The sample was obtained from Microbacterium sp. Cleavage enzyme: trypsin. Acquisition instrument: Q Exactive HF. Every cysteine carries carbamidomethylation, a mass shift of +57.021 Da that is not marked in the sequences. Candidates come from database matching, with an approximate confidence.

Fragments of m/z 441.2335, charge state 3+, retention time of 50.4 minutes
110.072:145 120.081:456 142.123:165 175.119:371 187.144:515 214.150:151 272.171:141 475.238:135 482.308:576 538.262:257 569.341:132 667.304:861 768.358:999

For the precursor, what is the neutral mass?
Evaluating 3 × (m/z − 1.00728) gives 1320.679 Da.

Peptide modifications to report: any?
No, there is none to report.

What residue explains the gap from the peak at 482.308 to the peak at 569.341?
Observed 87.033, residue mass 87.032, matched to serine (S).

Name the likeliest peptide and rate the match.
{"VHTHMFSPLPR": "secure, 99%"}

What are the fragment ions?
[(110.07, "imm. H"), (120.08, "imm. F"), (175.12, "y1"), (272.17, "y2"), (475.24, "b4"), (482.31, "y4"), (569.34, "y5")]

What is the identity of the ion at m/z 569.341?
You are looking at y5 at m/z 569.341, which corresponds to the last 5 residues (SPLPR), charge 1+.

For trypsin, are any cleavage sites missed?
None present.

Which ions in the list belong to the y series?
y1, y2, y4 and y5.